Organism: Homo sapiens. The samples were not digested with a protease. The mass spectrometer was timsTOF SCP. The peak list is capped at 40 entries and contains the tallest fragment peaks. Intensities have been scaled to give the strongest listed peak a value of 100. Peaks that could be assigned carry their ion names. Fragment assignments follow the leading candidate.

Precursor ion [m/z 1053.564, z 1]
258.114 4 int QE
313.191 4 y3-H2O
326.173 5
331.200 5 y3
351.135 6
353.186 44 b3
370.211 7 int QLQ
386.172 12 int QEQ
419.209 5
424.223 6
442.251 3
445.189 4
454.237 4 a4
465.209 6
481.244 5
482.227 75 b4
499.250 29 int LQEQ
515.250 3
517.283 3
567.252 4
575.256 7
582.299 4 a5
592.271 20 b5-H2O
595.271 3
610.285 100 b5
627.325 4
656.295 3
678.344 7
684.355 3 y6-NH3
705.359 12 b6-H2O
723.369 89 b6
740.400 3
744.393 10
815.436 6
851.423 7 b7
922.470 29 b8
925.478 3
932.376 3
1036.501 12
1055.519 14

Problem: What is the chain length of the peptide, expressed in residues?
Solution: The peptide is 9 residues long.

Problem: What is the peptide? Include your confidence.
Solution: [Gln->pyro-Glu]-QLQEQLQAL
How sure: 99%
Also possible: none

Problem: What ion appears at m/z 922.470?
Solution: The ion b8 accounts for m/z 922.470: the first 8 residues (QLQEQLQA), charge 1+.

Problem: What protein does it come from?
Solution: Nuclear mitotic apparatus protein 1 (NUMA1, Q14980), residues 699 to 707.